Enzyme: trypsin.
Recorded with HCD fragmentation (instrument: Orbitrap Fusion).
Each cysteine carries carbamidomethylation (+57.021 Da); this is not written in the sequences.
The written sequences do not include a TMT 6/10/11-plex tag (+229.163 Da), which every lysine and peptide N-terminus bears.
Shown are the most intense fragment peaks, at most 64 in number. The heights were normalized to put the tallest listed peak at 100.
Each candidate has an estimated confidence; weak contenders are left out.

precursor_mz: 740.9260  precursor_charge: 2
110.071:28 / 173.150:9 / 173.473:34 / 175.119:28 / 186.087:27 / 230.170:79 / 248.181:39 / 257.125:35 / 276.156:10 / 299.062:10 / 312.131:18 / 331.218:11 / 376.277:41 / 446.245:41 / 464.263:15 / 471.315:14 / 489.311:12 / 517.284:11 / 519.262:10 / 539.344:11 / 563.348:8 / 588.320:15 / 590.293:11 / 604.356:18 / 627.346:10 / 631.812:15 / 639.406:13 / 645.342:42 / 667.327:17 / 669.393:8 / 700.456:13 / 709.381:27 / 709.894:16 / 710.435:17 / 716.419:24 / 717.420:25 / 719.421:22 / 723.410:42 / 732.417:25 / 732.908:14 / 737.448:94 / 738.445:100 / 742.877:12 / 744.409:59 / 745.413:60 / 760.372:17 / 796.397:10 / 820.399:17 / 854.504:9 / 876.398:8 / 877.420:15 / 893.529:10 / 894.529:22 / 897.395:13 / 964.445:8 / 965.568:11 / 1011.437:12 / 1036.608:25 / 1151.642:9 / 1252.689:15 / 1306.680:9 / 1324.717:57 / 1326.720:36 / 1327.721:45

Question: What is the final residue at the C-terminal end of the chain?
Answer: Lysine [K].

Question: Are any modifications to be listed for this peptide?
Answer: Negative.

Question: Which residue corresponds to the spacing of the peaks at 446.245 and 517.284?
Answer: It works out to 71.039, which fits alanine (A) (residue mass 71.037).

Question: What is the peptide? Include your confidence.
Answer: TDAAGVPTYK (confidence 99%)

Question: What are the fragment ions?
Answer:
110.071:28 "?" / 173.150:9 "?" / 173.473:34 "?" / 175.119:28 "?" / 186.087:27 "?" / 230.170:79 "cleaved tag" / 248.181:39 "?" / 257.125:35 "?" / 276.156:10 "?" / 299.062:10 "?" / 312.131:18 "?" / 331.218:11 "b1" / 376.277:41 "y1" / 446.245:41 "b2" / 464.263:15 "?" / 471.315:14 "?" / 489.311:12 "?" / 517.284:11 "b3" / 519.262:10 "?" / 539.344:11 "y2" / 563.348:8 "?" / 588.320:15 "b4" / 590.293:11 "?" / 604.356:18 "?" / 627.346:10 "?" / 631.812:15 "?" / 639.406:13 "?" / 645.342:42 "b5" / 667.327:17 "?" / 669.393:8 "?" / 700.456:13 "?" / 709.381:27 "?" / 709.894:16 "?" / 710.435:17 "?" / 716.419:24 "a6" / 717.420:25 "?" / 719.421:22 "y4-H2O" / 723.410:42 "?" / 732.417:25 "prec-NH3++" / 732.908:14 "?" / 737.448:94 "y4" / 738.445:100 "?" / 742.877:12 "?" / 744.409:59 "b6" / 745.413:60 "?" / 760.372:17 "?" / 796.397:10 "?" / 820.399:17 "?" / 854.504:9 "?" / 876.398:8 "?" / 877.420:15 "?" / 893.529:10 "y6" / 894.529:22 "?" / 897.395:13 "?" / 964.445:8 "?" / 965.568:11 "?" / 1011.437:12 "?" / 1036.608:25 "?" / 1151.642:9 "?" / 1252.689:15 "?" / 1306.680:9 "?" / 1324.717:57 "?" / 1326.720:36 "?" / 1327.721:45 "?"